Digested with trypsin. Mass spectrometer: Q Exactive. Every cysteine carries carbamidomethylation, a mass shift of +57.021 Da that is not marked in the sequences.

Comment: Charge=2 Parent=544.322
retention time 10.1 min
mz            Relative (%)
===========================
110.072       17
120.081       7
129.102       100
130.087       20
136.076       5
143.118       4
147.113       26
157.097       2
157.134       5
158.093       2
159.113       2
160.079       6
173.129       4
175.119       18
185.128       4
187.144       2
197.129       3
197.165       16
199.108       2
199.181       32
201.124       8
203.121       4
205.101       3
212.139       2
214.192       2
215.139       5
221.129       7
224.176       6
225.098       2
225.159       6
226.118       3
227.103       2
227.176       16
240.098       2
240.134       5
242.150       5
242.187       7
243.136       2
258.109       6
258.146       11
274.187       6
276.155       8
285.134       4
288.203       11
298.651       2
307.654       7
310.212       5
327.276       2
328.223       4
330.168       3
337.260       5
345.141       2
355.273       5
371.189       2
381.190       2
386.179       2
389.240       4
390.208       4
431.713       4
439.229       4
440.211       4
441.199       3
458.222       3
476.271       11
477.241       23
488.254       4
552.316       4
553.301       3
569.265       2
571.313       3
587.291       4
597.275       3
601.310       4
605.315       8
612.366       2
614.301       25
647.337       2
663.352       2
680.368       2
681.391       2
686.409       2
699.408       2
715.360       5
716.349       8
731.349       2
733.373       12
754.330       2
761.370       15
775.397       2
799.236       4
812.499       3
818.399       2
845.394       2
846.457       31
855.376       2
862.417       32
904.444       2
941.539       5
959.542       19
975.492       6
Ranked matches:
- KLIQESLEK, probability 99%
Modified residues: none
Theoretical neutral mass: 1086.6285 Da
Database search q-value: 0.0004
What each peak is: [(129.102, "y1-H2O"), (130.087, "y1-NH3"), (147.113, "y1"), (214.192, "a2"), (224.176, "b2-H2O"), (225.159, "b2-NH3"), (242.187, "b2"), (258.146, "y2-H2O"), (276.155, "y2"), (327.276, "a3"), (330.168, "ESL internal"), (337.260, "b3-H2O"), (345.141, "QES internal"), (355.273, "b3"), (389.240, "y3"), (458.222, "IQES internal"), (476.271, "y4"), (605.315, "y5"), (612.366, "b5"), (681.391, "b6-H2O"), (699.408, "b6"), (715.360, "y6-H2O"), (716.349, "y6-NH3"), (733.373, "y6"), (846.457, "y7"), (941.539, "b8"), (959.542, "y8")]